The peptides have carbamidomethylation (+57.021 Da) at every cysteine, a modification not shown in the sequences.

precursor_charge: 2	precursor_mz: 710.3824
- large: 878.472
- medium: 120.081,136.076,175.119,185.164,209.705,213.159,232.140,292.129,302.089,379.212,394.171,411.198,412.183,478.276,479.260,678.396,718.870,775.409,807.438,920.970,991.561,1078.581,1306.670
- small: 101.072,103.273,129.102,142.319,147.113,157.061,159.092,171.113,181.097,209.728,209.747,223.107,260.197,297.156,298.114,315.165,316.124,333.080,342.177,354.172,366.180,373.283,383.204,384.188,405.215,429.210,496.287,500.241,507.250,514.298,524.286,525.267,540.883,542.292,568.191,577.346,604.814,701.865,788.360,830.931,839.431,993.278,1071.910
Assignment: IGGNSIAETVVFGR
Probability: 99%
Other contenders: none
Molecular formula: C62H102N18O20
Calculated monoisotopic mass: 1418.7518 Da
Precursor error: -1.1 ppm
Bond coverage: 12 of 13
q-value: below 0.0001
Protein match: Flavocytochrome c (BSQ49_00605, A0A3S6QLQ7)
Position in protein: 438-451
Protein's organism: Liquorilactobacillus hordei
Marked peaks:
m/z 175.119: y1
m/z 232.140: y2
m/z 379.212: y3
m/z 478.276: y4
m/z 577.346: y5
m/z 678.396: y6
m/z 807.438: y7
m/z 878.472: y8
m/z 991.561: y9
m/z 496.287: y9++
m/z 1078.581: y10
m/z 1306.670: y13
m/z 171.113: b2
m/z 342.177: b4
m/z 429.210: b5
m/z 542.292: b6
m/z 411.198: b5-H2O
m/z 412.183: b5-NH3
m/z 524.286: b6-H2O
m/z 525.267: b6-NH3
m/z 514.298: a6
m/z 701.865: precursor-NH3++
m/z 297.156: NSI-H2O internal
m/z 315.165: NSI internal
m/z 316.124: GGNS internal
m/z 120.081: imm(F)

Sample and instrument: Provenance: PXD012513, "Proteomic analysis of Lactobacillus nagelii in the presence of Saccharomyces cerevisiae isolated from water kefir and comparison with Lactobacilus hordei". The sample: organism: Liquorilactobacillus hordei; strain: TMW 1.1822; material: whole culture cells; treatment: none (single culture); time: 10 hour; medium: water kefir medium. Enzyme: trypsin. Acquisition details: instrument Q Exactive HF, fragmentation HCD.